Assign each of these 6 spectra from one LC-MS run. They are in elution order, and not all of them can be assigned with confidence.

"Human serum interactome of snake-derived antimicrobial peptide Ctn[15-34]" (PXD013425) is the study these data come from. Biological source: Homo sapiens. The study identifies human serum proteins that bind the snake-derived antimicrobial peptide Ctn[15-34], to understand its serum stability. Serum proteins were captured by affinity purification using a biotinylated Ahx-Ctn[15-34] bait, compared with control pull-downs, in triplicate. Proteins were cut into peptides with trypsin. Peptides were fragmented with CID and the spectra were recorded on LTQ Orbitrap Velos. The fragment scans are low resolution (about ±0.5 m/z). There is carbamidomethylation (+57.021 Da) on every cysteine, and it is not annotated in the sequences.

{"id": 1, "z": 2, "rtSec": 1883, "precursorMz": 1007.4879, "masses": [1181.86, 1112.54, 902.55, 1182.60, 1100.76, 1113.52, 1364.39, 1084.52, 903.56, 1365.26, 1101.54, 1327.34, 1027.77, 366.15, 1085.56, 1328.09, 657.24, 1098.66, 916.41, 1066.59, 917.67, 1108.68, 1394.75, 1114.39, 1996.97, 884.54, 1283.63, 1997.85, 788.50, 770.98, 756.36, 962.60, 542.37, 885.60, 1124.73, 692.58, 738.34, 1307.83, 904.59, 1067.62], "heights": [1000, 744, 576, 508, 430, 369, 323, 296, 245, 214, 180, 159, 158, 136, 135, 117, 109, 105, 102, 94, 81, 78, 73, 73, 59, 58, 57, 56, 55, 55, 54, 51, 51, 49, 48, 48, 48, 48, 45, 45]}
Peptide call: S[Formyl]GQSEDRQPVPGQQMTLK
Probability correct: 0.20
Runners-up: SGQS[Formyl]EDRQPVPGQQMTLK (0.15); [Formyl]-SGQSEDRQPVPGQQMTLK (0.05)
Ions assigned for the first candidate: y8-H2O 884.54, y8 902.55, y8 13C 903.56, b8 916.41, a10 1084.52, y10 1098.66, b10 1112.54, b10 13C 1113.52, b13 1394.75

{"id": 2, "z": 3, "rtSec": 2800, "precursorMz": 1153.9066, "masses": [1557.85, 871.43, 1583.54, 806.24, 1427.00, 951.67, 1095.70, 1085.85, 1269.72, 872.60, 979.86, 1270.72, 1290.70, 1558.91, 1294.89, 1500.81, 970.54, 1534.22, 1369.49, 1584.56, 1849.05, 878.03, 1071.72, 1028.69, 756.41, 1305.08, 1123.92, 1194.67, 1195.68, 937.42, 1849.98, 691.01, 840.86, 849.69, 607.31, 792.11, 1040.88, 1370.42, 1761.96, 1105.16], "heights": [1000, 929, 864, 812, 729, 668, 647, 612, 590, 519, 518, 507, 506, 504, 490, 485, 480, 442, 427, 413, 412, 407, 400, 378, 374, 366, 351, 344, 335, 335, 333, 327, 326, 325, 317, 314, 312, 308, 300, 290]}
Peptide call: ITCRKPDVSHGEMVSGFGPIYNYKDTIVFK isolated at M+1
Probability correct: 0.20
Runners-up: ITCRKPDVSHGEMVSGFGPIYN[Deamidated]YKDTIVFK (0.20)
Ions assigned for the first candidate: y5 607.31, b12 2+ 691.01, b6 756.41, b15 2+ 849.69, b7 871.43, b7 13C 872.60, b16 2+ 878.03, b17 2+ 951.67, b8 970.54, b18 2+ 979.86, b19 2+ 1028.69, b10 1194.67, y10 1290.70, y23 2+ 1294.89, b23 2+ 1305.08, b24 2+ 1369.49, b25 2+ 1427.00, y12 1500.81, b27 2+ 1534.22, y13 1557.85, y13 13C 1558.91, b28 2+ 1583.54, y15 1761.96, y16 1849.05, y16 13C 1849.98

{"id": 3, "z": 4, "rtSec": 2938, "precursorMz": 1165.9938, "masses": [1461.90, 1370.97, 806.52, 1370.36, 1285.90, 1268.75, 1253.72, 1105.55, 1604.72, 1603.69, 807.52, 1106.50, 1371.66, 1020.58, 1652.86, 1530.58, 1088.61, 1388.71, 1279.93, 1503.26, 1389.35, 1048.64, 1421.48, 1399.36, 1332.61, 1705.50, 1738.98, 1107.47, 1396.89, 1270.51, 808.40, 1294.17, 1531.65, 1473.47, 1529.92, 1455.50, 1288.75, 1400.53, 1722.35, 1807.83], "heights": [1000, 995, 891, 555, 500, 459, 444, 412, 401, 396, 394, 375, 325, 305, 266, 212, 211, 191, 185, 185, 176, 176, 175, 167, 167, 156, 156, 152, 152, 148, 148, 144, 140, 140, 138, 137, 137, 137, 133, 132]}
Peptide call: MFTTAPDQVDKEDEDFQESNKMHSMN[Deamidated]GFMYGNQPGLTMCK isolated at M+1
Probability correct: 0.45
Runners-up: MFTTAPDQVDKEDEDFQESN[Deamidated]KMHSMN[Deamidated]GFMYGNQPGLTMCK (0.20); MFTTAPDQVDKEDEDFQESN[Deamidated]KMHSMNGFMYGNQPGLTMCK isolated at M+1 (0.05)
Ions assigned for the first candidate: y7 806.52, y7 13C 807.52, y9 1048.64, y10-NH3 or b10-H2O 1088.61, y10 1105.55, y11 1268.75, b33 3+ 1285.90, b22 2+ 1294.17, y35 3+ 1370.36, y14 1603.69, y14 13C 1604.72

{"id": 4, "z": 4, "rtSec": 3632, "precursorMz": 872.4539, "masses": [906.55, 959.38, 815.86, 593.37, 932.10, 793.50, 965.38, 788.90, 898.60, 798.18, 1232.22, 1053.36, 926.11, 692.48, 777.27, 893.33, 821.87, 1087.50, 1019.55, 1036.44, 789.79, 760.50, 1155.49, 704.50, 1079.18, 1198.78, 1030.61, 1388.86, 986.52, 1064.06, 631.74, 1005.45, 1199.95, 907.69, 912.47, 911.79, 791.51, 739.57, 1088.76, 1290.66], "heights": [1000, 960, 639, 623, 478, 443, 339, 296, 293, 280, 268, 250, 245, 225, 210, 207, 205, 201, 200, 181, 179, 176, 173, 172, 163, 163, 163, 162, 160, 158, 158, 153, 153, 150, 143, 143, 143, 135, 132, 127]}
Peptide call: LFGEVTSPLFPKPYPNNFETTTVITVPTGYR isolated at M+1
Probability correct: 0.35
Runners-up: LFGEVTSPLFPKPYPNN[Deamidated]FETTTVITVPTGYR (0.10); LFGEVTSPLFPKPYPN[Deamidated]NFETTTVITVPTGYR (0.10)
Ions assigned for the first candidate: y5 593.37, y6 692.48, b14 2+ 788.90, y7 793.50, y8 906.55, y8 13C 907.69, y9 1005.45, y10-H2O 1088.76, b22-H2O 2+ 1232.22, b23 2+ or y12-H2O 1290.66, b25-H2O 2+ 1388.86

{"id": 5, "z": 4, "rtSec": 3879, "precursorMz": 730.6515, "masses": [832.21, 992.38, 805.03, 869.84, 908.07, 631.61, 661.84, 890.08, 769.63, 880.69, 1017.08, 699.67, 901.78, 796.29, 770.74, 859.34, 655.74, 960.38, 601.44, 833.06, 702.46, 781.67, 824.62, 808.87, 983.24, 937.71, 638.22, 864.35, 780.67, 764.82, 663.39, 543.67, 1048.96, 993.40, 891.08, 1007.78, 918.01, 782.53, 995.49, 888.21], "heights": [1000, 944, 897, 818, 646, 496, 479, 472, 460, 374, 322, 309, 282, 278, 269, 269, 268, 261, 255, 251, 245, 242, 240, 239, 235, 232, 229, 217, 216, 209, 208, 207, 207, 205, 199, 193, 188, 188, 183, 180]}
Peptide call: AKLIALTLLGM[Oxidation]GLALFRN[Deamidated]HQSSYQTR
Probability correct: 0.35
Runners-up: AKLIALTLLGM[Oxidation]GLALFRNHQSSYQ[Deamidated]TR (0.30); AKLIALTLLGM[Oxidation]GLALFRNHQ[Deamidated]SSYQTR (0.15)
Ions assigned for the first candidate: y17 3+ 661.84, y18 3+ 699.67, y12 2+ 769.63, y13 2+ 805.03, b8 824.62, y22 3+ 832.21, y15 2+ 890.08, b9 937.71, y17 2+ 992.38, y18 2+ 1048.96

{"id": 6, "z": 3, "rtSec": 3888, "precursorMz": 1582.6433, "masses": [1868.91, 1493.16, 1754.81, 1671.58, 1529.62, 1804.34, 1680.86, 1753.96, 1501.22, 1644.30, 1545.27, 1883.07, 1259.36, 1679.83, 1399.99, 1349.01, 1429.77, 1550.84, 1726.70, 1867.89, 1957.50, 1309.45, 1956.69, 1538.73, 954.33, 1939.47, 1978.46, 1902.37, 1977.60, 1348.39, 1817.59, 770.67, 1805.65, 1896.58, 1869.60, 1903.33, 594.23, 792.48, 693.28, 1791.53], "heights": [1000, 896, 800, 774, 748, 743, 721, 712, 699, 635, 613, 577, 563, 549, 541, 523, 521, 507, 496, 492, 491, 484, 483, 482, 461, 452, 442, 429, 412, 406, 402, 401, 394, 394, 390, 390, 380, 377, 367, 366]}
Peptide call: DTWVEHWPEEDECQ[Deamidated]DEENQKQCQDLGAFTESMVVFGCPN isolated at M+1
Probability correct: 0.10
Runners-up: DTWVEHWPEEDECQDEENQKQCQ[Deamidated]DLGAFTESMVVFGCPN isolated at M+1 (0.10); DTWVEHWPEEDECQDEEN[Deamidated]Q[Deamidated]KQCQDLGAFTESMVVFGCPN (0.10); DTWVEHWPEEDECQDEEN[Deamidated]QKQ[Deamidated]CQDLGAFTESMVVFGCPN (0.10)
Ions assigned for the first candidate: y5 594.23, y6 693.28, y7 792.48, b7 954.33, b10 1309.45, b26 2+ 1644.30, b27 2+ 1679.83, y32 2+ 1896.58, b32 2+ 1977.60